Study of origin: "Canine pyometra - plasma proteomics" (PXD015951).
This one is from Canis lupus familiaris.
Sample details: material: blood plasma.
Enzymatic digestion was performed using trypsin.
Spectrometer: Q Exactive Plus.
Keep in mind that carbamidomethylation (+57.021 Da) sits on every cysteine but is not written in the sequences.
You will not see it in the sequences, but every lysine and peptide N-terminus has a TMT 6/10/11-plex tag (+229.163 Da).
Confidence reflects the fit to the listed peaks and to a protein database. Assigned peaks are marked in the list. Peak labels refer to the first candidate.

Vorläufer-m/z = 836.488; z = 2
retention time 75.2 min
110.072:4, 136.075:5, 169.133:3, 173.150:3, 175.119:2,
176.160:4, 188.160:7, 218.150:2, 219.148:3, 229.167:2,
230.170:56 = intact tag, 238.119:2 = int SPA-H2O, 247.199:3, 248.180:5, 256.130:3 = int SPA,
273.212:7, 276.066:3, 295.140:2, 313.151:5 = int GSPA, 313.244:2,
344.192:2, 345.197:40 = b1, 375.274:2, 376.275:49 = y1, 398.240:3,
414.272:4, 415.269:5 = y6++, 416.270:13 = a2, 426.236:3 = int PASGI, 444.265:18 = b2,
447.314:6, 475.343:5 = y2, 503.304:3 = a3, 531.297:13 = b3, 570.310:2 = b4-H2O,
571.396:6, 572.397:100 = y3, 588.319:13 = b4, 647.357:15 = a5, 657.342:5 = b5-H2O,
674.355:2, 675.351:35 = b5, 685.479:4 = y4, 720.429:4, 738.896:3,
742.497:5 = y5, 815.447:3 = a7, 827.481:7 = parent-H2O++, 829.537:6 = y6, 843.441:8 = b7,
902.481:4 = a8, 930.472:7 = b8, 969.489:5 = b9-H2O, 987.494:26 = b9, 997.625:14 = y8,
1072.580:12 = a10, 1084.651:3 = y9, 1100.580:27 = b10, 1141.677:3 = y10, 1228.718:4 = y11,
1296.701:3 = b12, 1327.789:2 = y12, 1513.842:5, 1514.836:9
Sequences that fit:
1) DVSGSPASGIPVK (prob. 0.99)
Theoretical neutral mass: 1670.9609 Da; Intensity explained: 84%; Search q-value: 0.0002; Stretches of unproven order: P6-A7